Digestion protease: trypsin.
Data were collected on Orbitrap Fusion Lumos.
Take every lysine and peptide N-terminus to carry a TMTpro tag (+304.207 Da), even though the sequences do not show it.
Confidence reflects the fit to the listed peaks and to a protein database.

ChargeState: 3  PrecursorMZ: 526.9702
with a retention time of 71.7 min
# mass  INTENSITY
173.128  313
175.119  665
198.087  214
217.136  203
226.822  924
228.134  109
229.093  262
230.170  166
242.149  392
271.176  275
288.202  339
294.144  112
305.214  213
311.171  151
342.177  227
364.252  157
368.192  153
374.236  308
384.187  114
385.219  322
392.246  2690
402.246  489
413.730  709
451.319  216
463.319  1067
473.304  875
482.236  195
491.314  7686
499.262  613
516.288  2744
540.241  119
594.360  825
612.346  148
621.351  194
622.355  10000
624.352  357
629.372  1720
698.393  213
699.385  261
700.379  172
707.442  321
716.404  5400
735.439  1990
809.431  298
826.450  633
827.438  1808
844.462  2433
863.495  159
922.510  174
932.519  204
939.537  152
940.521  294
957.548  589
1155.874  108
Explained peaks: 175.12 [y1], 288.20 [y2], 402.25 [y3], 516.29 [y4], 629.37 [y5], 716.40 [y6], 844.46 [y7], 957.55 [y8], 392.25 [b1], 491.31 [b2], 622.36 [b3], 735.44 [b4], 863.50 [b5], 271.18 [y2-NH3], 385.22 [y3-NH3], 499.26 [y4-NH3], 612.35 [y5-NH3], 698.39 [y6-H2O], 826.45 [y7-H2O], 827.44 [y7-NH3], 413.73 [y7-H2O²⁺], 939.54 [y8-H2O], 940.52 [y8-NH3], 473.30 [b2-H2O], 932.52 [b6-H2O], 364.25 [a1], 463.32 [a2], 594.36 [a3], 707.44 [a4], 228.13 [internal-LN], 229.09 [internal-NN], 242.15 [internal-LQ], 342.18 [internal-LNN], 305.21 [whole tag]
Plausible peptides:
#1 SVMLQSLNNIR: 99%
Calculated monoisotopic mass: 1577.8884 Da | Matched intensity: 91% | Backbone bonds with an ion: 10 of 10 | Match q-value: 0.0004 | Precursor neutral mass: 1577.889 Da | Residues whose order the peaks leave open: none